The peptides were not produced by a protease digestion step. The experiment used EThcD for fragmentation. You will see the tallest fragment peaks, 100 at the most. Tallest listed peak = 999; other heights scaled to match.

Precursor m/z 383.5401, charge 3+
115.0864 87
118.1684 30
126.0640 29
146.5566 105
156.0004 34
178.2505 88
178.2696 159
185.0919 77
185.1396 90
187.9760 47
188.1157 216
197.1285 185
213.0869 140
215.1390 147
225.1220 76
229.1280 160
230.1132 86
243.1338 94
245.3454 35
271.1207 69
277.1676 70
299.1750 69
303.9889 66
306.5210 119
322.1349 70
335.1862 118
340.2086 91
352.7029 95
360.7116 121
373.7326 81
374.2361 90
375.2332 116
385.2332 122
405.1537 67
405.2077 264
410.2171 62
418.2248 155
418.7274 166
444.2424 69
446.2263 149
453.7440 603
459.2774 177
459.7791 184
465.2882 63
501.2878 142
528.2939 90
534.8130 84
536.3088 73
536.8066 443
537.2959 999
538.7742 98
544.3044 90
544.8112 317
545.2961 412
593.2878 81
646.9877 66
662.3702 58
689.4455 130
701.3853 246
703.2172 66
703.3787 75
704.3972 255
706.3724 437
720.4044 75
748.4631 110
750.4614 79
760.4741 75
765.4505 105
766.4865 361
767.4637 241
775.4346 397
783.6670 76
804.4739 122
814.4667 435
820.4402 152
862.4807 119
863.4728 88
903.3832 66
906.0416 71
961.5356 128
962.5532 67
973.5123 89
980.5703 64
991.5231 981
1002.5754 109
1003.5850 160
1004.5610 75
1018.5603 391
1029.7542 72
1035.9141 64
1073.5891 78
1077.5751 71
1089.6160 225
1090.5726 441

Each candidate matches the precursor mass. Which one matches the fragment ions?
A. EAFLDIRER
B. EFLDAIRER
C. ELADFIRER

Candidate C. Count the b, y, c and z ions that match: 5 for A, 5 for B and 13 for C.

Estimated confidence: 99%
Fragment ions:
- a2, 215.1390
- b2-H2O, 225.1220
- b2, 243.1338
- z5++, 352.7029
- y5++, 360.7116
- z6++, 410.2171
- y6++, 418.2248
- y6++ M+1, 418.7274
- z3, 444.2424
- c4, 446.2263
- y7++, 453.7440
- c5, 593.2878
- z5, 704.3972
- c6, 706.3724
- c7, 862.4807
- c8, 991.5231